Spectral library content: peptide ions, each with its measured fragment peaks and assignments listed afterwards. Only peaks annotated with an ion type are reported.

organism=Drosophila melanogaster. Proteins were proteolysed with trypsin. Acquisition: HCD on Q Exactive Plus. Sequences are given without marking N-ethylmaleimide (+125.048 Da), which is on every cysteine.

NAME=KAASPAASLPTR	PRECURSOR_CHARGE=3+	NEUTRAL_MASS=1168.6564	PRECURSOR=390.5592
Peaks
86.097(999) imm(L/I)
373.219(969) y3
84.081(268) imm(K-NH3)
573.336(254) y5
175.119(253) y1
526.297(244) b6
666.357(190) b8-H2O
187.114(185) y3++
684.368(160) b8
644.373(145) y6
486.304(124) y4
597.336(114) b7
358.209(114) b4
228.134(113) b5++
173.129(97) internal SL-CO
333.683(81) b8-H2O++
356.193(79) y3-NH3
340.197(69) b4-H2O
200.139(64) b2
276.166(54) y2
355.209(51) y3-H2O
201.123(42) internal SL
159.077(33) internal AS
508.287(33) b6-H2O
263.653(32) b6++
219.129(31) b5-H2O++
183.113(28) b2-NH3
//
ID confidence: confident